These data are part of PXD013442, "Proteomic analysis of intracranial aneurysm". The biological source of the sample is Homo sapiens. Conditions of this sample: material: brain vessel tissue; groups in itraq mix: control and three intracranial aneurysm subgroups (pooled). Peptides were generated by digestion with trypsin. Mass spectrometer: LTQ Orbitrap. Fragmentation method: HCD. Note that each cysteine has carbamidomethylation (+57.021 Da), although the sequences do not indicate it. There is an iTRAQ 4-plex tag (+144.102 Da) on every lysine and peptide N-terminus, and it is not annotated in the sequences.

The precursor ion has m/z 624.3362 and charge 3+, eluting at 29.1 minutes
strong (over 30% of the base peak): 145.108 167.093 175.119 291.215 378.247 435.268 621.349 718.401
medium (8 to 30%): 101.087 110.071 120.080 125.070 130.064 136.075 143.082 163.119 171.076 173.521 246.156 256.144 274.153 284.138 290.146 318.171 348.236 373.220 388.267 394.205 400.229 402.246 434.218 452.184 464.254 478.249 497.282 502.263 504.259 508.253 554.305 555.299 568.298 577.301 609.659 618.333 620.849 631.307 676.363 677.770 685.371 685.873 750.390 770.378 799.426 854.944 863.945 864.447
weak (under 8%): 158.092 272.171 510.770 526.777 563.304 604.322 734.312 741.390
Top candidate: EVEERPAPTPWGSK
Estimated probability: 99%
Modifications: only the fixed ones | Formula: C78[13C]6H131N21[15N]2O25 | Calculated monoisotopic mass: 1869.9828 Da | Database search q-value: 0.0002 | Source protein: Actin-related protein 2/3 complex subunit 1B (ARPC1B, O15143) | Protein positions: 175-188 | Measured neutral mass: 1869.987 Da | Order not shown by the fragments: P6-A7
Peak annotations:
145.11: whole tag
246.16: a_1
256.14: int(PW-CO)
274.15: b_1
284.14: int(PW)
291.22: y_1
373.22: b_2
378.25: y_2
394.21: b_5++
434.22: b_6-NH3++
435.27: y_3
464.25: int(PAPTP)
478.25: b_7++
502.26: b_3
526.78: b_8++
568.30: b_9-H2O++
577.30: b_9++
604.32: y_4-NH3
618.33: prec-H2O+++
620.85: y_10++
621.35: y_4
631.31: b_4
676.36: y_11-H2O++
685.37: y_11++
685.87: y_11++ iso1
718.40: y_5
770.38: b_5-NH3
799.43: y_13++